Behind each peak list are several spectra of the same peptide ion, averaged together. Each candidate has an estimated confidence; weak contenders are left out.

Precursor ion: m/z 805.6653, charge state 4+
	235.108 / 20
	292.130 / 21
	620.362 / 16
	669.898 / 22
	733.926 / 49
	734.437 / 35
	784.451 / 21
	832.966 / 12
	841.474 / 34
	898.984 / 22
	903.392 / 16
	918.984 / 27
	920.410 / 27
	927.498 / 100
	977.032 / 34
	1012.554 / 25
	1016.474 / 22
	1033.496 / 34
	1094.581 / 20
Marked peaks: 235.108 -> int(YA); 292.130 -> b2+; 620.362 -> y12++; 669.898 -> y13++; 733.926 -> y15++; 734.437 -> y15++ 13C; 784.451 -> y16++; 832.966 -> y17-NH3++; 841.474 -> y17++; 898.984 -> y18++; 903.392 -> b8-NH3+; 918.984 -> y19-NH3++; 920.410 -> b8+; 927.498 -> y19++; 977.032 -> y20++; 1012.554 -> y21++; 1016.474 -> b9-NH3+; 1033.496 -> b9+
Candidate peptides:
- YQNTNIEGIYAVGDNTGAVELTPVAVAAGRR - 90%
Modifications: none
Formula: C139H223N41O47
Theoretical neutral mass: 3218.6320 Da
Intensity explained: 96%
Bonds covered: 12 of 30
Protein match: Glutathione reductase (gor, P06715)
Order not fixed by the main ion series: Y1-Q2, N3-G8, G17-A18, E20-R31

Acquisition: organism=Escherichia coli. Method used for fragmentation: HCD.